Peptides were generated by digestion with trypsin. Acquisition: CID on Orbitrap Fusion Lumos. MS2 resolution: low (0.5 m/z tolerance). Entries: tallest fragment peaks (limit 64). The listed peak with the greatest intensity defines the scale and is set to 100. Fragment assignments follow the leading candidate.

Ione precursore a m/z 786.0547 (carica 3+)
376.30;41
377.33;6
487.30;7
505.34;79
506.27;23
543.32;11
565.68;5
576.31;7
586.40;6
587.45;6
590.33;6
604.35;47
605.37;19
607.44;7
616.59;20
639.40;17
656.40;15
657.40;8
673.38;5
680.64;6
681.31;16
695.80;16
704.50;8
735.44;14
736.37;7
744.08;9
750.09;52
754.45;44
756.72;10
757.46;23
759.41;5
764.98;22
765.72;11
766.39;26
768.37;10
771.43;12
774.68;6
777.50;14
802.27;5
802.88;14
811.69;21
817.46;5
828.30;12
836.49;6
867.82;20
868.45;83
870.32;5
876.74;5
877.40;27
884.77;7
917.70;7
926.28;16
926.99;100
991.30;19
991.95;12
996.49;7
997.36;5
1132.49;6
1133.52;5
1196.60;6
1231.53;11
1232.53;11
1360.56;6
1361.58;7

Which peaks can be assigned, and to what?
505.34,y2
604.35,y3
376.30,y1
506.27,y2+i
811.69,b12(2+)
616.59,b9(2+)
867.82,b13-H2O(2+)
991.30,b15(2+)
605.37,y3+i
681.31,b10(2+)
926.28,b14(2+)
656.40,b4
735.44,y4
543.32,b3
1231.53,b9
657.40,b4+i
736.37,y4+i
487.30,y2-H2O
607.44,b9-H2O(2+)
996.49,y6
586.40,y3-H2O
377.33,y1+i
1360.56,b10
836.49,y5
1132.49,b8
1133.52,b8+i
997.36,y6+i

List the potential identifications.
[TMT6plex]-DVVLMDDDVEC[Carbamidomethyl]TMVEK[TMT6plex] (firm, 99%)

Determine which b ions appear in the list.
b3, b4, b8, b9, b10, b12, b14 and b15.

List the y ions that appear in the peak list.
y1, y2, y3, y4, y5 and y6.

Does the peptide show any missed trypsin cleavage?
Zero missed sites.